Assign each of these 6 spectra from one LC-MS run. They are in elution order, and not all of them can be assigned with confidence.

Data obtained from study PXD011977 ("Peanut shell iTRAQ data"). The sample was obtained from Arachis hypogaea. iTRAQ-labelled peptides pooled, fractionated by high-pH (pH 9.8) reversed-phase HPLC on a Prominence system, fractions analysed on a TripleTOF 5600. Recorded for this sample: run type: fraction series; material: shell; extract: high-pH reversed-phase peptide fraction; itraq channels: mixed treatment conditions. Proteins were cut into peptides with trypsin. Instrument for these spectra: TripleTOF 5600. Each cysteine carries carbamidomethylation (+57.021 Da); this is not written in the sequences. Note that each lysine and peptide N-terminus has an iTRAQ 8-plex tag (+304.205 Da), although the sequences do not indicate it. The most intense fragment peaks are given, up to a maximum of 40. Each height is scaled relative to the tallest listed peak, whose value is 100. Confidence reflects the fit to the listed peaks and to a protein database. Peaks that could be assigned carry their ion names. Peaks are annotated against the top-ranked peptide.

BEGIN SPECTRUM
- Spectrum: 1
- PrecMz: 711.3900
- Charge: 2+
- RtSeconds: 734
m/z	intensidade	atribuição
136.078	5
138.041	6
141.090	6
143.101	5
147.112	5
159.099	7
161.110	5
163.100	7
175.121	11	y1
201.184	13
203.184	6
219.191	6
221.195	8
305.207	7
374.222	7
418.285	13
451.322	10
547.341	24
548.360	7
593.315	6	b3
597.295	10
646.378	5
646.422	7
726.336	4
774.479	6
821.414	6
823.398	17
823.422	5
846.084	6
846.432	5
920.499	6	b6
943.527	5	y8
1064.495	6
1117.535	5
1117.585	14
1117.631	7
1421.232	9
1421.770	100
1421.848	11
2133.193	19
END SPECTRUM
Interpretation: SSNVEVIVDR
Estimated probability: 90%
Intensity explained: 7% | Backbone bonds with an ion: 4 of 9 | Organism: Arachis hypogaea | Observed mass: 1420.765 Da

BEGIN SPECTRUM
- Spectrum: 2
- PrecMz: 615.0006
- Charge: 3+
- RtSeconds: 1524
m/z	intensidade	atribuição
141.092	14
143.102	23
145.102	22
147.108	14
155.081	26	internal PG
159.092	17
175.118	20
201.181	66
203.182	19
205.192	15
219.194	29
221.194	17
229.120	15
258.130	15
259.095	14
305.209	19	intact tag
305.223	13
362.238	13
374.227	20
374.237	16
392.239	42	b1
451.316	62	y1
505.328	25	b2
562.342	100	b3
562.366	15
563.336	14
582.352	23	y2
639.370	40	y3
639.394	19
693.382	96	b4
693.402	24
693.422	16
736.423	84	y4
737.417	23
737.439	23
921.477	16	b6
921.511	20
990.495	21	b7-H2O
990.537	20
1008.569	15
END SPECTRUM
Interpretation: SIGMIDSVPGMK
Estimated probability: 99%
Intensity explained: 50% | Backbone bonds with an ion: 9 of 11 | Organism: Arachis hypogaea | Observed mass: 1841.980 Da

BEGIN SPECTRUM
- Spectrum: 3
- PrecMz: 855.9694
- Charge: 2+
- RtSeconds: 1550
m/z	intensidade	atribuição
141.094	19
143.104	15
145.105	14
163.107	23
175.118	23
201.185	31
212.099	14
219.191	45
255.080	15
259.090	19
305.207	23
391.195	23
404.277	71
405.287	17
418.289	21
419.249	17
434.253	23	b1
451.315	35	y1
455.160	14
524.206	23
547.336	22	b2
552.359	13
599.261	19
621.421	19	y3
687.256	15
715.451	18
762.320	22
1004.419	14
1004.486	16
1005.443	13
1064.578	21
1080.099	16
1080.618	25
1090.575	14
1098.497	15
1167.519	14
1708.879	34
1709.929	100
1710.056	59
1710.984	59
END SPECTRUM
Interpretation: ELAEDIDGLK
Estimated probability: 90%
Intensity explained: 10% | Backbone bonds with an ion: 4 of 9 | Observed mass: 1709.924 Da

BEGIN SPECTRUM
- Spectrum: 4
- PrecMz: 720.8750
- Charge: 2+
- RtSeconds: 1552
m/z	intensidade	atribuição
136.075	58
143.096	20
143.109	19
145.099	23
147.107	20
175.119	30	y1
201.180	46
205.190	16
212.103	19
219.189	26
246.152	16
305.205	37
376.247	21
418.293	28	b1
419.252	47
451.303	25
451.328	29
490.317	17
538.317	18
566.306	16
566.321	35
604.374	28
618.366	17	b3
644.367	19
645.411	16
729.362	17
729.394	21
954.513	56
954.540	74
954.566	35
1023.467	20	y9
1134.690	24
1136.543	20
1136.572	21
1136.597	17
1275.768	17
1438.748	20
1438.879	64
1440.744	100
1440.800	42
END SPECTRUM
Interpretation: IAEAEATFER
Estimated probability: 65%
Competing matches: other, probability 35%
Observed mass: 1439.735 Da

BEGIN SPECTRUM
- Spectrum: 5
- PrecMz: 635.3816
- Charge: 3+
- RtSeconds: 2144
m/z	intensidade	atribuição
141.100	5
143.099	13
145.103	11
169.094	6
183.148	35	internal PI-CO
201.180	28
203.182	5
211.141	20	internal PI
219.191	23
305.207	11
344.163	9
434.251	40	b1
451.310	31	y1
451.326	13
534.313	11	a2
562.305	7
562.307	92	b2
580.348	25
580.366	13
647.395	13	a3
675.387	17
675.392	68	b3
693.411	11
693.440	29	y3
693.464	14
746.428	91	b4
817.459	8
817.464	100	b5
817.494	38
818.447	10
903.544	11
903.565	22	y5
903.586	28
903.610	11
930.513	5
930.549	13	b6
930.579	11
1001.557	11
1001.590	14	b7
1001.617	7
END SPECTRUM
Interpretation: EQLAAIAPILEK
Estimated probability: 99%
Intensity explained: 62% | Backbone bonds with an ion: 9 of 11 | Observed mass: 1903.123 Da

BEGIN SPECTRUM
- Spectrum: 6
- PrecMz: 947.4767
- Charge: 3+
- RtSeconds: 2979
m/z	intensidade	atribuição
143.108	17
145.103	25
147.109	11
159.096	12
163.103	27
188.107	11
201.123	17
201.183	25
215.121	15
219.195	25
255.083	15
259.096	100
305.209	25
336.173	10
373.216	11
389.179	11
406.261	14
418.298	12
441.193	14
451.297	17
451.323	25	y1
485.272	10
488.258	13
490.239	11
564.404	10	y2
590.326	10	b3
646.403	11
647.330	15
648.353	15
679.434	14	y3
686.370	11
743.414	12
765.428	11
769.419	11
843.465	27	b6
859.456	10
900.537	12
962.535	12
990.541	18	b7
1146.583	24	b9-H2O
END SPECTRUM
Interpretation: GPMGPVFSSFVFEEDSGSDLK
Estimated probability: 90%
Intensity explained: 18% | Backbone bonds with an ion: 6 of 20 | Observed mass: 2839.408 Da